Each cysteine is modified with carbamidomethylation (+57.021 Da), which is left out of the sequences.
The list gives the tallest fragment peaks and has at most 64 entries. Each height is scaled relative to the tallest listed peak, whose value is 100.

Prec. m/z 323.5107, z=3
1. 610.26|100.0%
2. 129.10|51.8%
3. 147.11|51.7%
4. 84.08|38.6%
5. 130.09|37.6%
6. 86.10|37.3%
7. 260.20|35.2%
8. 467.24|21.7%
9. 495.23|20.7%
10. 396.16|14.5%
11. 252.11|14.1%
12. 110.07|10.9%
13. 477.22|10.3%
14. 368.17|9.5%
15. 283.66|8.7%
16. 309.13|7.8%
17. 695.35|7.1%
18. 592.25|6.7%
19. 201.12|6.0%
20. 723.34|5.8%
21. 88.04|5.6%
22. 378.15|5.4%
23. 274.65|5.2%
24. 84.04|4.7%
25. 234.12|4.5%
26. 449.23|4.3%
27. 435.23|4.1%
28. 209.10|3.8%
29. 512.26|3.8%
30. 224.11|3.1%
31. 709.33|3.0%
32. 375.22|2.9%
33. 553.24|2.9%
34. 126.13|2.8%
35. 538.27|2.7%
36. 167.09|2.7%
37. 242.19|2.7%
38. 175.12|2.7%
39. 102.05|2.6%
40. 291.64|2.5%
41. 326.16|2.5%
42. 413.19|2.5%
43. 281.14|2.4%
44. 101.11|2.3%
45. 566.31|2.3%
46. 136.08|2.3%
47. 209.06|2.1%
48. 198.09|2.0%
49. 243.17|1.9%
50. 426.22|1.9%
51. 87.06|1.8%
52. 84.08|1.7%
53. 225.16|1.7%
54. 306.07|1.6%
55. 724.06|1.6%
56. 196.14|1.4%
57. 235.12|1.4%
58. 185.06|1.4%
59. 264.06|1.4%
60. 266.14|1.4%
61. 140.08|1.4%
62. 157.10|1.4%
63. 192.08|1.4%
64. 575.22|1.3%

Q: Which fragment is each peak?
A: 147.11 y1, 260.20 y2, 495.23 b4, 610.26 b5, 709.33 b6, 129.10 y1-18, 130.09 y1-17, 242.19 y2-18, 243.17 y2-17, 477.22 b4-18, 592.25 b5-18, 467.24 a4, 84.08 imm(K-17), 86.10 imm(L/I), 101.11 imm(K), 136.08 imm(Y)

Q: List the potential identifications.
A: MSYLN[+0.9840]VLK
Probability correct: 90%

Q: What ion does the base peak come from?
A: That's b5 at m/z 610.26, in other words the first 5 residues (MSYLN), charge 1+.

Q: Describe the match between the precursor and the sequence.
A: Against the calculated m/z of 323.5089, the error is +5.6 ppm.

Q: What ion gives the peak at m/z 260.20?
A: m/z 260.20 corresponds to y2, i.e. the last 2 residues (LK), charge 1+.

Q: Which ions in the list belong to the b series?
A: b4, b5 and b6.